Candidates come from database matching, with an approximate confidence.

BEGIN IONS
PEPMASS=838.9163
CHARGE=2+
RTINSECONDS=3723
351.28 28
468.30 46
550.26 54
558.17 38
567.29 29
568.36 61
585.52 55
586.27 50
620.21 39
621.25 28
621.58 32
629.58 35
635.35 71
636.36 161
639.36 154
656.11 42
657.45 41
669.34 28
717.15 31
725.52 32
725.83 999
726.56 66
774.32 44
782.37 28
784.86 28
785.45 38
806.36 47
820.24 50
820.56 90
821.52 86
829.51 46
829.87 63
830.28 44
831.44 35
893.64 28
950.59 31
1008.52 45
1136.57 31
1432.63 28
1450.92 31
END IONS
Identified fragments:
- 351.28: y3
- 893.64: y9
- 1008.52: y10
- 1136.57: y11
- 725.83: y14++
- 782.37: y15++
- 669.34: b6
- 774.32: y8-H2O
- 1432.63: y14-H2O
Match: ILPGC[Carbamidomethyl]QDTGTAIVM[Oxidation]GK (prob. 0.90)
Formula: C70H121N19O24S2
Explained intensity: 43%
Species: Prymnesium parvum
Order taken from the database: P3-C5, T8-V13, M14-K16

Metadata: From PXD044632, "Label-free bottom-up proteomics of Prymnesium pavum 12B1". Species of origin: Prymnesium parvum. Protein digestion was performed with trypsin. Recorded with CID fragmentation (instrument: Orbitrap Fusion). MS2 resolution: low (0.5 m/z tolerance).